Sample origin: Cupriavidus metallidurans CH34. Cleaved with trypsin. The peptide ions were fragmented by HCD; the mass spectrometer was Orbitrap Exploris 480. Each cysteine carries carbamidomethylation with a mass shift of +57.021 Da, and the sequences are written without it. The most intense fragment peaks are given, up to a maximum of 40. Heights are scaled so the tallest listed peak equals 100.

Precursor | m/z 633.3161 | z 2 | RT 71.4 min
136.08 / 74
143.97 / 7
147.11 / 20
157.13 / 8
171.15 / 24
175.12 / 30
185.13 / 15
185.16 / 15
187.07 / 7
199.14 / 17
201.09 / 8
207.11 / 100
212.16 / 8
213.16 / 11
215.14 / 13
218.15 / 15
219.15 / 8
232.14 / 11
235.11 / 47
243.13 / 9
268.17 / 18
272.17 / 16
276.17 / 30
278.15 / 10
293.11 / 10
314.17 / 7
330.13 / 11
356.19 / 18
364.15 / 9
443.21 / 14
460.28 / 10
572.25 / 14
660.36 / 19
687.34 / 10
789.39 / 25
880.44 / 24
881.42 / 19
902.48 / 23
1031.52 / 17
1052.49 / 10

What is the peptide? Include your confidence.
AYELEAELEAK
Probability correct: 99%
Next best: -

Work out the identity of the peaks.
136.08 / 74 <immonium Y>
143.97 / 7 <?>
147.11 / 20 <y1>
157.13 / 8 <?>
171.15 / 24 <?>
175.12 / 30 <?>
185.13 / 15 <?>
185.16 / 15 <?>
187.07 / 7 <?>
199.14 / 17 <?>
201.09 / 8 <int. EA>
207.11 / 100 <a2>
212.16 / 8 <?>
213.16 / 11 <?>
215.14 / 13 <int. EL-CO>
218.15 / 15 <y2>
219.15 / 8 <?>
232.14 / 11 <?>
235.11 / 47 <b2>
243.13 / 9 <int. EL>
268.17 / 18 <?>
272.17 / 16 <?>
276.17 / 30 <?>
278.15 / 10 <?>
293.11 / 10 <int. YE>
314.17 / 7 <int. LEA>
330.13 / 11 <int. EAE>
356.19 / 18 <?>
364.15 / 9 <b3>
443.21 / 14 <int. ELEA>
460.28 / 10 <y4>
572.25 / 14 <?>
660.36 / 19 <y6>
687.34 / 10 <?>
789.39 / 25 <y7>
880.44 / 24 <?>
881.42 / 19 <?>
902.48 / 23 <y8>
1031.52 / 17 <y9>
1052.49 / 10 <?>

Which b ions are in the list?
b2 and b3.

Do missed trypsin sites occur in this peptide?
No.